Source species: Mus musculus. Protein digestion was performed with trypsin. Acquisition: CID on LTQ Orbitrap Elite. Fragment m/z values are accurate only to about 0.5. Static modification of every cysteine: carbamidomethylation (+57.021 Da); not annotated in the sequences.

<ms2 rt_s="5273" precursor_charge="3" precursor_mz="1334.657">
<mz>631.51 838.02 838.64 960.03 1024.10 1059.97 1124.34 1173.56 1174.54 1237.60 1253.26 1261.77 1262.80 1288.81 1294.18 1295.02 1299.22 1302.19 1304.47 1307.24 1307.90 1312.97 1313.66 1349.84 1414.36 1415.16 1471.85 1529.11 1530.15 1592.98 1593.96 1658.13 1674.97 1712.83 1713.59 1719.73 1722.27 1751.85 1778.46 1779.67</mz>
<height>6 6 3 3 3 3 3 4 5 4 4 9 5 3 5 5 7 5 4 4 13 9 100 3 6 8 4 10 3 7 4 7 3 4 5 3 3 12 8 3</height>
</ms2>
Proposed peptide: M(+15.99)VSLLQEKNDLQLQVQAEQ(+0.98)DNLADAEERCDQLIK
How sure: 0.35
Not ruled out: M(+15.99)VSLLQEKNDLQLQVQ(+0.98)AEQDNLADAEERCDQLIK - 0.15; M(+15.99)VSLLQEKNDLQLQVQAEQDN(+0.98)LADAEERCDQLIK - 0.15; M(+15.99)VSLLQEKNDLQLQVQAEQDNLADAEERCDQ(+0.98)LIK - 0.05; none of these - 0.30
Measured neutral mass: 4000.949 Da
Ions assigned (best match):
mz,ion
1313.66,b23^2
1529.11,b13 or y26^2
1261.77,y10
1778.46,y30^2
1658.13,y28^2
631.51,y10^2
838.02,y14^2
1262.80,y10 isotope
1294.18,y22^2
1174.54,b10
1237.60,y21^2
1124.34,y19^2
960.03,y16^2
1674.97,y14
1722.27,y29^2